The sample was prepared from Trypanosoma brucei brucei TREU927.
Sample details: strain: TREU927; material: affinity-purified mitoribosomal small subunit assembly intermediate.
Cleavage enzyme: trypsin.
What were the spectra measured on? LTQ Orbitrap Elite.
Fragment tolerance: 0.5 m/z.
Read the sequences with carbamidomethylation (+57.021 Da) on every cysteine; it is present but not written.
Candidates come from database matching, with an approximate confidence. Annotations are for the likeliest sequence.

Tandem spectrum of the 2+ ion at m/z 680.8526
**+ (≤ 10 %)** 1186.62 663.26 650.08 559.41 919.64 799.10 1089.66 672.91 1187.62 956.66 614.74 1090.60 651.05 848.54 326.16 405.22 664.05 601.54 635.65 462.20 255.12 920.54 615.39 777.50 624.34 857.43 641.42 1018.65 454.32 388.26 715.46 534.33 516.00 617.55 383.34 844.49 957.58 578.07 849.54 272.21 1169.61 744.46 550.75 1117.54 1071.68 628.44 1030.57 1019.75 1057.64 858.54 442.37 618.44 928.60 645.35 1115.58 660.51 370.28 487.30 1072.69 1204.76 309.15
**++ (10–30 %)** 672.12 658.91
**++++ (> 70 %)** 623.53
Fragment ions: y3 +TER (405.22), y6 +CLV (777.50), y7 +A (848.54), y8 +A (919.64), y9 +V (1018.65), y10 +A (1089.66), y11(2+) +R (623.53), b8 (857.43), b9 +V (956.66), b11 +TE (1186.62), y3-NH3 (388.26), b2-NH3 (255.12), b3-NH3 (326.16), p-H2O(2+) (672.12), y7 isotope (849.54), b8 isotope (858.54), y8 isotope (920.54), b9 isotope (957.58), y9 isotope (1019.75), y10 isotope (1090.60), b11 isotope (1187.62)
Possible sequences: {"DRAVAACLVTER": "99%"}
PTMs: only the fixed ones
Molecular formula: C55H97N19O19S
Mass error: -1.6 ppm
Bond coverage: 9 of 11
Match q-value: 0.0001
Taxon: Trypanosoma brucei